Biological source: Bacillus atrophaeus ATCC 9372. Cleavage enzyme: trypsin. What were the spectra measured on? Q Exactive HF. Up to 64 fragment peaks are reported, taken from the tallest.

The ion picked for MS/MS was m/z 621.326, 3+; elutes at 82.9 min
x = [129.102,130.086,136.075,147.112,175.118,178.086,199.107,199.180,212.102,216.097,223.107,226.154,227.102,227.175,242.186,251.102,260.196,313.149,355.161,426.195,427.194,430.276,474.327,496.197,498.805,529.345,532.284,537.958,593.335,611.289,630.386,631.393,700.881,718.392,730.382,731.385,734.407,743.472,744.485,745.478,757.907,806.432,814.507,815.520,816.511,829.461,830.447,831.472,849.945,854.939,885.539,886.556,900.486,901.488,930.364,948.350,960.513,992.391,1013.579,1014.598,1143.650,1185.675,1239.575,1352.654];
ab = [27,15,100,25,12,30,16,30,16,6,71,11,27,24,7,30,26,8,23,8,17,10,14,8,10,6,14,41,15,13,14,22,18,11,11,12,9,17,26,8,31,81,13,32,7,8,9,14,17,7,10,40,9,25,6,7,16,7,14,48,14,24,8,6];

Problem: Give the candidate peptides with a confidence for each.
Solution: YSPNTNPKEIEDTILK (99%)

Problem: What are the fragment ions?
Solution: 136.075 (immonium Y), 806.432 (y14²⁺), 223.107 (a2), 537.958 (y14³⁺), 757.907 (y13²⁺), 199.180 (internal IL-CO), 251.102 (b2), 129.102 (y1-H2O), 260.196 (y2), 147.112 (y1), 1185.675 (y10), 227.175 (internal IL), 700.881 (y12²⁺), 849.945 (y15²⁺), 427.194 (internal PNTN), 960.513 (y8), 212.102 (internal PN), 593.335 (y10²⁺), 130.086 (y1-NH3), 831.472 (y7), 474.327 (y4), 718.392 (y6), 226.154 (internal PK), 313.149 (internal PNT), 242.186 (y2-H2O), 216.097 (internal NT)